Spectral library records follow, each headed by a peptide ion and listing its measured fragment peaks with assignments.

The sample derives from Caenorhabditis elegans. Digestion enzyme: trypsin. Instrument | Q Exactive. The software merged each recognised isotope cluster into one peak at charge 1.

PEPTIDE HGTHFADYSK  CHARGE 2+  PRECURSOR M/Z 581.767
147.112 79 y1+
147.496 12
147.934 8
167.264 9
173.093 17
175.119 10
185.091 9
195.088 29 b2+
199.180 28
201.087 19
201.123 22
233.165 9
234.145 59 y2+
254.114 38
272.126 9
294.423 8
296.134 14 b3+
353.182 18
357.324 9
383.666 33 b7++
397.207 10 y3+
433.199 12 b4+
498.255 18
577.290 19
633.735 11
634.840 9
730.336 17 y6+
759.870 19
766.324 15 b7+
791.428 85
816.398 11
847.452 13
867.395 14 y7+
1025.476 12 y9+
1034.483 12
1161.526 100
Confidence: almost certain

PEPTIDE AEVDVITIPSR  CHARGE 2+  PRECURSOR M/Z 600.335
141.065 7
142.061 9
147.113 8
152.057 100
158.093 9 y1-NH3+
173.092 13 a2+
197.129 9
201.086 38 b2+
232.141 12
359.204 12 y3+
415.180 8 b4+
447.269 12
457.246 7
484.583 8
518.306 17
520.311 17
538.810 15
573.339 61 y5+
634.411 8
686.421 71 y6+
785.481 9 y7+
900.514 18 y8+
1643.596 23
Confidence: almost certain

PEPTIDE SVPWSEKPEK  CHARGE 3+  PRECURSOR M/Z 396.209
147.113 16 y1+
159.091 11 W immonium
159.113 100 a2+
167.093 6
170.060 5
173.128 51
175.119 10
178.061 8
186.123 17
187.107 16 b2+
195.088 12
197.128 5 internal VP
201.123 13
240.134 13
248.160 13
256.144 23 internal PW-CO
256.176 8
258.145 5 y2-H2O+
284.139 15 internal PW
304.163 5
370.256 5
373.208 28 y3+
416.262 8
478.251 13
500.759 20 y8++
501.244 5
504.219 7
522.230 5
545.302 10
573.326 6
579.325 24
591.334 35
646.351 6
673.372 6
717.377 30 y6+
886.432 6 y7-NH3+
903.453 29 y7+
982.496 8 y8-H2O+
1000.508 12 y8+
1002.507 8
Confidence: almost certain

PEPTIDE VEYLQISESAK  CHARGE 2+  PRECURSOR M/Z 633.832
147.112 24 y1+
175.118 9
201.123 83 a2+
216.098 3
218.151 5 y2+
229.118 100 b2+
242.150 5 internal LQ
249.160 18
276.153 12
277.085 5
305.181 19 y3+
336.689 3
372.158 24
372.695 3 y7-H2O++
392.183 29 b3+
405.213 8 internal YLQ
434.231 4 y4+
440.215 3
521.258 42 y5+
560.278 35
599.248 4
608.248 3
744.392 6 y7-H2O+
745.373 35 y7-NH3+
762.399 53 y7+
794.417 3
851.456 7
875.477 43 y8+
1020.534 4 y9-H2O+
1038.553 71 y9+
1120.481 4
1149.575 3 y10-H2O+
1167.575 10 y10+
1213.253 4
Confidence: almost certain